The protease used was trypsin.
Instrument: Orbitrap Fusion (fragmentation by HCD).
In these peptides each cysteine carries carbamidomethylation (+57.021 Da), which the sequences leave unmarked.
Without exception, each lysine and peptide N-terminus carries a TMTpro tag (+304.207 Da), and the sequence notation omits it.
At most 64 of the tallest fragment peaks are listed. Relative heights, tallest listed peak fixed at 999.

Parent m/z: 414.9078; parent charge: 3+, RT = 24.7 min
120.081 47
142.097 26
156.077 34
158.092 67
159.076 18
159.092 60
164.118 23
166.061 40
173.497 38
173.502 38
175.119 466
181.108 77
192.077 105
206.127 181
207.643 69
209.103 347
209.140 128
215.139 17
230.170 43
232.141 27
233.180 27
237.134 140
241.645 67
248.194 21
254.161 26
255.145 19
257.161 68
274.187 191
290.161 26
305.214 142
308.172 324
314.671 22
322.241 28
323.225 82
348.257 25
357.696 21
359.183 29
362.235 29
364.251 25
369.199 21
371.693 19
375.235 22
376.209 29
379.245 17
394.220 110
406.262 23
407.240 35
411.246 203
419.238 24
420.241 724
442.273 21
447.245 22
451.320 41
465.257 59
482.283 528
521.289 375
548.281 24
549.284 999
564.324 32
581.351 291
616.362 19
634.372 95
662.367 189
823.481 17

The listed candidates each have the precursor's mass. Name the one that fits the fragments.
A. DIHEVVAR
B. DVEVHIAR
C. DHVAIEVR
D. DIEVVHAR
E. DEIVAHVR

DEIVAHVR, option E. Ion matches (b and y): 3 for A, 3 for B, 4 for C, 7 for D and 11 for E.

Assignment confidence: 0.99
Fragment matches: 158.092 is y1-NH3, 175.119 is y1, 181.108 is int(AH-CO), 206.127 is y3(2+), 209.103 is int(AH), 209.140 is int(HV-CO), 237.134 is int(HV), 241.645 is y4(2+), 257.161 is y2-NH3, 274.187 is y2, 305.214 is whole tag, 308.172 is int(VAH), 394.220 is y3-NH3, 407.240 is int(VAHV), 411.246 is y3, 420.241 is b1, 465.257 is y4-NH3, 482.283 is y4, 521.289 is a2, 549.284 is b2, 564.324 is y5-NH3, 581.351 is y5, 634.372 is a3, 662.367 is b3, 823.481 is y7